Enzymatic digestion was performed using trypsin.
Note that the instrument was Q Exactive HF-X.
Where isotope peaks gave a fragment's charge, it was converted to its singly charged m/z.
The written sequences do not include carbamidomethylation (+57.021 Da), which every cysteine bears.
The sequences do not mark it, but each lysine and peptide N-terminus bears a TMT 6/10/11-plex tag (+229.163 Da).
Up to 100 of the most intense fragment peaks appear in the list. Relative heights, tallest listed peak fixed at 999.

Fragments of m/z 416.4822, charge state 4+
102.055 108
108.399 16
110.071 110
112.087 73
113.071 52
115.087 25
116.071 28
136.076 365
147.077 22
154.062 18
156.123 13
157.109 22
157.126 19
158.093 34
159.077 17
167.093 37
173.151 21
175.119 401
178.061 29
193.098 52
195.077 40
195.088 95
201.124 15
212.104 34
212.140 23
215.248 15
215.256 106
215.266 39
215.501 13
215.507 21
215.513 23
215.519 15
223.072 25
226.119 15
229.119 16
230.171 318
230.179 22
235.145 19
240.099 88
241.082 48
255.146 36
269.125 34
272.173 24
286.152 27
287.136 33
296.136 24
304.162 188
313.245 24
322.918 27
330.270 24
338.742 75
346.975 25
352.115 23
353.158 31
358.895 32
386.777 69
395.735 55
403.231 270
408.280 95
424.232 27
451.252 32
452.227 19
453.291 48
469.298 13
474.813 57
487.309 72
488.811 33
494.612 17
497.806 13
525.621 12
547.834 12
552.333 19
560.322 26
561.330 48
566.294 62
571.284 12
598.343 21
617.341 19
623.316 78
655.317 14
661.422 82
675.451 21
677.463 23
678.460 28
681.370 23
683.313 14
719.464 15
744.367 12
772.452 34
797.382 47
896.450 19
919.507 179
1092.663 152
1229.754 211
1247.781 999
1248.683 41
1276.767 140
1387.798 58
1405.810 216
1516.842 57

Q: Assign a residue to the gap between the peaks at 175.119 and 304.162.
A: The spacing comes out at 129.043. That corresponds to glutamate (E), residue mass 129.043.

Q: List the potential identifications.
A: ETAAAAEEKER
Match confidence: 0.99

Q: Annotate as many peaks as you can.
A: 175.119 = y1; 304.162 = y2; 661.422 = y3; 395.735 = y4^2; 919.507 = y5; 157.109 = y1-18; 158.093 = y1-17; 286.152 = y2-18; 287.136 = y2-17; 772.452 = y4-18; 451.252 = y5-18^2; 102.055 = E immonium; 112.087 = R-17 immonium; 230.171 = tag ion

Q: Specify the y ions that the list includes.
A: y1, y2, y3, y4 and y5.

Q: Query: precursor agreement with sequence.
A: Computed m/z 416.4820, giving +0.4 ppm error.

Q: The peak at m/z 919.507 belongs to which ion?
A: m/z 919.507 = y5; the last 5 residues (EEKER), charge 1+.